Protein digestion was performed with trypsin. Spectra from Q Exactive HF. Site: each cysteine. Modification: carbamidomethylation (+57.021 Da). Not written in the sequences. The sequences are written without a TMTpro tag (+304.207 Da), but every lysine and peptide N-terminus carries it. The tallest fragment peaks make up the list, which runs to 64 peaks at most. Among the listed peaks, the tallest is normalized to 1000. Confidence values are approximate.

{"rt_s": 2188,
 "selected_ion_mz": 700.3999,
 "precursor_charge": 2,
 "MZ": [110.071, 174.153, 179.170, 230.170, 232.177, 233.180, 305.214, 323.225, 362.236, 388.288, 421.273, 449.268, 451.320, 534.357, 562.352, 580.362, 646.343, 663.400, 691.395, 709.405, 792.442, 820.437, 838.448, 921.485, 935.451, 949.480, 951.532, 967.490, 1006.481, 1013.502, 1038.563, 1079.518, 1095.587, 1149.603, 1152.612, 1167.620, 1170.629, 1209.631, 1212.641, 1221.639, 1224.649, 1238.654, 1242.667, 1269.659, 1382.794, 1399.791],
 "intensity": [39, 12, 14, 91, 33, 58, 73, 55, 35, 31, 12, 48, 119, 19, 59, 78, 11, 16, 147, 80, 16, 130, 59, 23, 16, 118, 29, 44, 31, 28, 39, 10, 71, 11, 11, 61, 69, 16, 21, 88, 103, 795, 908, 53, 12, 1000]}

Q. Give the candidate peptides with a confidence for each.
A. GSLEEEK, 0.99

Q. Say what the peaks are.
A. prec 1399.79 | b(4) 691.40 | b(5) 820.44 | y(1) 451.32 | b(6) 949.48 | y(3) 709.41 | y(2) 580.36 | tag ion 305.21 | b(3) 562.35 | y(4) 838.45 | b(2) 449.27 | y(6) 1038.56 | b(1) 362.24 | y(5) 951.53 | a(6) 921.49 | a(3) 534.36 | a(5) 792.44 | a(4) 663.40 | a(2) 421.27

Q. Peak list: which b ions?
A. b1, b2, b3, b4, b5 and b6.